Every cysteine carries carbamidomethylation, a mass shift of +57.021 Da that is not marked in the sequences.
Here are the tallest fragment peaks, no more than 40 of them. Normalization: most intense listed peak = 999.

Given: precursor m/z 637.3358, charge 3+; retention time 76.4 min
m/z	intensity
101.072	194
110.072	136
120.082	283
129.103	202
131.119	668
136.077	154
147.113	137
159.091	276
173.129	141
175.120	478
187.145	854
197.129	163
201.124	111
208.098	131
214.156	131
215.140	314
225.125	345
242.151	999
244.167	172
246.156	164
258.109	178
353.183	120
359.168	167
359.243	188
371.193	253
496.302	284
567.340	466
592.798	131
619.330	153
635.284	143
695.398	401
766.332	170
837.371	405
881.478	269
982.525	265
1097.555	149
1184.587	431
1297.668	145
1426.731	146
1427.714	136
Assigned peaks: 175.12 y1 | 246.16 y2 | 359.24 y3 | 496.30 y4 | 567.34 y5 | 695.40 y6 | 881.48 y7 | 982.53 y8 | 1097.56 y9 | 1184.59 y10 | 592.80 y10^2 | 1297.67 y11 | 242.15 b2 | 225.13 b2-NH3 | 214.16 a2 | 173.13 int(LS-CO) | 201.12 int(LS) | 258.11 int(QE) | 353.18 int(LQE-H2O) | 371.19 int(LQE) | 101.07 Q immonium | 110.07 H immonium | 159.09 W immonium
Proposed sequence: LQLQELSDTWQAHLAR selected as M+1 0.90
Chemical formula: C84H133N25O26; Calculated mass: 1907.9854 Da; Cleavages seen: 12 of 15; Order not shown by the fragments: L1-Q2, L3-E5

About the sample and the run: The specimen is from Homo sapiens. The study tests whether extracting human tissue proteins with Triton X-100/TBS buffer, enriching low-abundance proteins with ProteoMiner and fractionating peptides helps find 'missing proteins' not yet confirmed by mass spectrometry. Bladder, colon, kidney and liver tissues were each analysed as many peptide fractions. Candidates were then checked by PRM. Experimental condition: material: kidney tissue; method: LC-MS/MS, Q Exactive HF. Peptides were produced with trypsin as the protease. Fragmentation method: HCD.